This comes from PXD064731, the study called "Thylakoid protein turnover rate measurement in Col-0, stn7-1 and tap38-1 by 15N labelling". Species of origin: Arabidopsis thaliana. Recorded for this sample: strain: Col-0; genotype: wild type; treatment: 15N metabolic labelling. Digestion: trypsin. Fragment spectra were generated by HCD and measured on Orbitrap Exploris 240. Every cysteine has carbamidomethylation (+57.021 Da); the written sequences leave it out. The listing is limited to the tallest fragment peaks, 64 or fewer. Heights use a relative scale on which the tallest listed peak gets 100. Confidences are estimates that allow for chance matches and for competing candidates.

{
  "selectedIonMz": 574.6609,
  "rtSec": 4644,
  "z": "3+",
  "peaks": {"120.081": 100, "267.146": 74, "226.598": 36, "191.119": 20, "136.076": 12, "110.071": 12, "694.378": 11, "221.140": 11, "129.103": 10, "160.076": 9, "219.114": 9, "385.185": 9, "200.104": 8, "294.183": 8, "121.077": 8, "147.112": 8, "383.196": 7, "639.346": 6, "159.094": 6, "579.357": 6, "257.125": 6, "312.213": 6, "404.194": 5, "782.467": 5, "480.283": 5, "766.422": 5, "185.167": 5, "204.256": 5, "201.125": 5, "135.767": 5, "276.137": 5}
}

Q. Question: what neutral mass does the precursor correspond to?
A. Subtract 1.00728 from the m/z and multiply the result by 3: 1720.961 Da.

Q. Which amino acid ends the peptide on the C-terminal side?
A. Lysine, K.

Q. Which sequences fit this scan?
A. AFLLHSLFVDVSVFK (99%)

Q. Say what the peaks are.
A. y1 147.112; y2 294.183; y4 480.283; y5 579.357; y6 694.378; y11^2 639.346; b2 219.114; b7 782.467; y1-H2O 129.103; a2 191.119; int(SL) 201.125; immonium H 110.071; immonium F 120.081